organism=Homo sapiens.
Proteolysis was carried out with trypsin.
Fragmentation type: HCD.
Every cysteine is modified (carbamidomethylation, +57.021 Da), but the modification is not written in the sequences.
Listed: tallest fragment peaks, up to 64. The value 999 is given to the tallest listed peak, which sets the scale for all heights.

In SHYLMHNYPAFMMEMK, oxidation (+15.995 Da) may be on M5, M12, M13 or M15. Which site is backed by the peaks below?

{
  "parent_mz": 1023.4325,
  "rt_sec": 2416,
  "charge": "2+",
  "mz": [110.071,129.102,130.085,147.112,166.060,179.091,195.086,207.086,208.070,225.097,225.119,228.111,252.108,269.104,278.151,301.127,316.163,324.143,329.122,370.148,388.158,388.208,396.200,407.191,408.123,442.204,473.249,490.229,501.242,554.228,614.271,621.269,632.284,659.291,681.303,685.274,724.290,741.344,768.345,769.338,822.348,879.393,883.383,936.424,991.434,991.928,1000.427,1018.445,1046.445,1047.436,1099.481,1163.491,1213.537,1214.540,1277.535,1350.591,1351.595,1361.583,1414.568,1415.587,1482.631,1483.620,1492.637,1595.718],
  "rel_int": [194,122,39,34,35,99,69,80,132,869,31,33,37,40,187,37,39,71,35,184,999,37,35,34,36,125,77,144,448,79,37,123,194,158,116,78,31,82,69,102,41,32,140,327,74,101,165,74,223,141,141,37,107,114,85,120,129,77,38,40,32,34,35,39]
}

The residue carrying it is M13: SHYLMHNYPAFMM(+15.99)EMK. Checked against y4 at 554.228 and b12 at 1492.637: M13 fits, no fit for M12. Checked against y2 at 278.151 and y3 at 407.191: M13 fits, no fit for M15. There is a fit between b5 at 632.284, y8 at 1000.427 and b8 at 1046.445 and M13, and none between b5 at 632.284, y8 at 1000.427 and b8 at 1046.445 and M5.

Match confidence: 99%
Labelled peaks: 110.071 immonium H, 129.102 y1-H2O, 130.085 y1-NH3, 147.112 y1, 207.086 b2-H2O, 225.097 b2, 252.108 internal-HN, 269.104 internal-MH, 278.151 y2, 301.127 internal-HY, 316.163 internal-PAF, 370.148 b3-H2O, 388.158 b3, 407.191 y3, 408.123 internal-MM(+15.99)E, 473.249 a4, 490.229 y4-CH4SO, 501.242 b4, 554.228 y4, 614.271 b5-H2O, 621.269 y5-CH4SO, 632.284 b5, 681.303 b11 2+, 685.274 y5, 741.344 a6, 769.338 b6, 883.383 b7, 936.424 y8-CH4SO, 991.434 p-CH4SO 2+, 991.928 p-CH4SO 2+ iso1, 1000.427 y8, 1018.445 a8, 1046.445 b8, 1099.481 y9-CH4SO, 1163.491 y9, 1213.537 y10-CH4SO, 1214.540 b10, 1277.535 y10, 1350.591 y11-CH4SO, 1351.595 y11-CH4SO iso1, 1361.583 b11, 1414.568 y11, 1492.637 b12